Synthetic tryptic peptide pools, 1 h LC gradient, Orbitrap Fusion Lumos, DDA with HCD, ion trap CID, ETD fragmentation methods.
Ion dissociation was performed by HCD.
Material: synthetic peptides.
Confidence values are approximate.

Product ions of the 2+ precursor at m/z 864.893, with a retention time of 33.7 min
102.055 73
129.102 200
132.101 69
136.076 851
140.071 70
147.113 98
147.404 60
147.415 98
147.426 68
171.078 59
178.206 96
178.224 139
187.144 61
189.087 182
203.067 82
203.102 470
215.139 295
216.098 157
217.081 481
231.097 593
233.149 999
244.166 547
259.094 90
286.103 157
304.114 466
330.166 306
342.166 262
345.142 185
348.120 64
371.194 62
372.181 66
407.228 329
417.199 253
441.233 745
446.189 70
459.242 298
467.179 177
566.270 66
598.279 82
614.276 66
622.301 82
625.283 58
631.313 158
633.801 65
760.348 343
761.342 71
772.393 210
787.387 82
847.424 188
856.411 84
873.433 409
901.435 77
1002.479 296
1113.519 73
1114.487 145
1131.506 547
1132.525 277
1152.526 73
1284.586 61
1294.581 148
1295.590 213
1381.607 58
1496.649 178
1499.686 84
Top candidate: TENTGKEIEEYSDTL [very strong]
Modifications: none
Formula: C72H113N17O32
Calculated mass: 1727.7738 Da
Explained intensity: 68%
Cleavages seen: 12 of 14
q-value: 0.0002
Observed mass: 1727.771 Da
Peptide ends: one end was not made by the enzyme
Assigned peaks: 132.101 y(1); 233.149 y(2); 598.279 y(5); 231.097 b(2); 345.142 b(3); 446.189 b(4); 631.313 b(6); 760.348 b(7); 873.433 b(8); 1002.479 b(9); 1131.506 b(10); 566.270 b(10) 2+; 1294.581 b(11); 1381.607 b(12); 1496.649 b(13); 215.139 y(2)-H2O; 330.166 y(3)-H2O; 417.199 y(4)-H2O; 633.801 y(11)-NH3 2+; 614.276 b(6)-NH3; 1113.519 b(10)-H2O; 1114.487 b(10)-NH3; 203.102 a(2); 189.087 int DT-CO; 203.067 int SD; 216.098 int NT; 217.081 int DT; 259.094 int EE; 286.103 int SDT-H2O; 304.114 int SDT; 372.181 int EIE; 467.179 int YSDT; 102.055 immonium E; 136.076 immonium Y; 761.342 b(7) M+1; 1132.525 b(10) M+1; 1295.590 b(11) M+1